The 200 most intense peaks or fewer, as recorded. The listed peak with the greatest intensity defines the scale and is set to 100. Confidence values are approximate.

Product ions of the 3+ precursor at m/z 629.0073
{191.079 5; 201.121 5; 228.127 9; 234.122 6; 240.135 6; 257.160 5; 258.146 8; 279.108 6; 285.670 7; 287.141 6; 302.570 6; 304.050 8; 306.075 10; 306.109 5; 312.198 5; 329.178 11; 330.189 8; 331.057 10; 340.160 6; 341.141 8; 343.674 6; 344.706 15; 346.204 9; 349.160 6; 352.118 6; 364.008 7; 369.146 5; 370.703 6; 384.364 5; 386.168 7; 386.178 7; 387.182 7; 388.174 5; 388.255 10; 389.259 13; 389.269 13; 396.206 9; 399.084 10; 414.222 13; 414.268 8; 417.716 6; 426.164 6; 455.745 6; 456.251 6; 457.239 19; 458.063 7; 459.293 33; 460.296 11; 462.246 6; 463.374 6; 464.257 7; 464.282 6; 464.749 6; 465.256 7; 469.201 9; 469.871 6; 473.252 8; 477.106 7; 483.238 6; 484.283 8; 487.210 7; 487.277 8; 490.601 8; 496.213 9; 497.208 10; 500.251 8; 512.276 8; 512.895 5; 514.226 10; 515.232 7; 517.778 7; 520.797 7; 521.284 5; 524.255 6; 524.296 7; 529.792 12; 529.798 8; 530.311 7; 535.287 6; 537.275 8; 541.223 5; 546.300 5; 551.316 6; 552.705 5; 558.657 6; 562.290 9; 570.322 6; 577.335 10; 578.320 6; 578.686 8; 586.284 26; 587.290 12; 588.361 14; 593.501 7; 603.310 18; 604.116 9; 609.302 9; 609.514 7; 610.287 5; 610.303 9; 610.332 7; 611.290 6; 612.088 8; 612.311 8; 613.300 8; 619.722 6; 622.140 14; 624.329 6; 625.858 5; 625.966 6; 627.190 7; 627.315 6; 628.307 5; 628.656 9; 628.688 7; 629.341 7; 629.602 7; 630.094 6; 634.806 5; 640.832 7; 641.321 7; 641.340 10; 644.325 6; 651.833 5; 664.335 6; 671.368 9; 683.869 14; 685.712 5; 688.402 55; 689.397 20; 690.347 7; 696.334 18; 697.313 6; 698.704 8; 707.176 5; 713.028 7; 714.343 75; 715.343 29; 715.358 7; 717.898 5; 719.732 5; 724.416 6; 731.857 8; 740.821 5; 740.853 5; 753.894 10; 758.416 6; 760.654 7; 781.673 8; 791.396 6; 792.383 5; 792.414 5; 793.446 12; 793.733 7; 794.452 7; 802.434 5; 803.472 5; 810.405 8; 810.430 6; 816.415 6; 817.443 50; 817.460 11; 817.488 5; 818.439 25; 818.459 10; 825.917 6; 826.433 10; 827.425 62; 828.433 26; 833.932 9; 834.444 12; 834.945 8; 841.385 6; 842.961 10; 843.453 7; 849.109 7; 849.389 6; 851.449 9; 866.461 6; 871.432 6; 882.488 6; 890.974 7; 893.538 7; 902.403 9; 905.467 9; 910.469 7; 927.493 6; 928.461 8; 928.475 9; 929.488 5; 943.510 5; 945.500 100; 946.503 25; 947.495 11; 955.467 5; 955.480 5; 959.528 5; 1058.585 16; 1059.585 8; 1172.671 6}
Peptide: TVQQEQILQETQALQK
Match probability: 0.99
Other contenders: none
Modified residues: none; Formula: C80H137N23O29; Monoisotopic mass: 1883.9953 Da; Error: +2.6 ppm; Bond coverage: 11 of 15; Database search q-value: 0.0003; Organism: Mus musculus; Neutral mass: 1884.000 Da; Order not shown by the fragments: T1-V2, T11-Q12, L14-K16
Interpreted peaks: 945.500 (y8+), 714.343 (b6+), 827.425 (b7+), 688.402 (y6+), 817.443 (y7+), 459.293 (y4+), 715.343 (b6+ iso1), 586.284 (b5+), 828.433 (b7+ iso1), 946.503 (y8+ iso1), 457.239 (b4+), 696.334 (b6-H2O+), 1058.585 (y9+), 344.706 (y6++), 587.290 (b5+ iso1), 834.444 (y14-NH3++), 329.178 (b3+), 460.296 (y4+ iso1), 388.255 (y3+), 577.335 (y10-H2O++), 842.961 (y14++), 514.226 (internal QQEQ), 928.475 (y8-NH3+), 671.368 (y6-NH3+), 833.932 (y14-H2O++), 529.798 (y9++), 1059.585 (y9+ iso1), 473.252 (y8++), 810.405 (b7-NH3+), 834.945 (y14-NH3++ iso1), 258.146 (y2-NH3+), 285.670 (y5-NH3++), 386.168 (internal QQE), 464.257 (y8-H2O++), 520.797 (y9-H2O++), 515.232 (internal QQEQ iso1), 464.749 (y8-NH3++), 570.322 (y5-NH3+), 697.313 (b6-NH3+), 927.493 (y8-H2O+), 257.160 (y2-H2O+), 201.121 (b2+), 521.284 (y9-NH3++)

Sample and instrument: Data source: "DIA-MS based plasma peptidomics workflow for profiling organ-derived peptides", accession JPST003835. Sample species: Mus musculus. Conditions of this sample: material: muscle; extract: endogenous peptide extract. The peptides were not produced by a protease digestion step. Spectra were acquired on timsTOF HT.